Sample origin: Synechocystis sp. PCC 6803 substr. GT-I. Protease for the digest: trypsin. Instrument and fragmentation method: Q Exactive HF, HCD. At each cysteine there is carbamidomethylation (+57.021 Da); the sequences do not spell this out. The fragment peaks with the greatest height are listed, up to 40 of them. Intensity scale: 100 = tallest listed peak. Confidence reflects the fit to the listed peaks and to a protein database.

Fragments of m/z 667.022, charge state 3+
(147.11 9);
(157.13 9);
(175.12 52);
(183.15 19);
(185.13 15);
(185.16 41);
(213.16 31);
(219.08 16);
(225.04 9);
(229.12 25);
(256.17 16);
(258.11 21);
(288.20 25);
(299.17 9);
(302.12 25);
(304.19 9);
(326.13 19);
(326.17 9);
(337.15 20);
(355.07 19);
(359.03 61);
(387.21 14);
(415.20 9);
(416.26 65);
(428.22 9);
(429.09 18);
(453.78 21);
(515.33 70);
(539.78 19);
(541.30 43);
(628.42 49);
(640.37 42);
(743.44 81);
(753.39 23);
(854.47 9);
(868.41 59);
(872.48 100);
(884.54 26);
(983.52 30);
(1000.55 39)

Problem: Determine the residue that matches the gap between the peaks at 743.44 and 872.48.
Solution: A residue mass of 129.04, that of glutamate (E), matches the observed gap of 129.04.

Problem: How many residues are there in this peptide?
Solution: The peptide has 17 residues.

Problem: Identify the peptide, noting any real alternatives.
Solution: VLEQAVIDMQEDLVQLR
Confidence in the match: 99%

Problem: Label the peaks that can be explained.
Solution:
175.12: y1
185.16: a2
213.16: b2
229.12: int(ID)
258.11: int(EQ)
288.20: y2
299.17: int(QAV)
416.26: y3
428.22: int(EQAV)
515.33: y4
541.30: b5
628.42: y5
640.37: b6
743.44: y6
854.47: y7-18
872.48: y7
983.52: y8-17
1000.55: y8

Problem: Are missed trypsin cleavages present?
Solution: There are none.

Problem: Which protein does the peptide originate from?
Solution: Membrane-associated protein Vipp1 (vipp1, Q55707), residues 28 to 44.

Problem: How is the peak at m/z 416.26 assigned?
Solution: The identity of the m/z 416.26 peak is y3: the last 3 residues (QLR), charge 1+.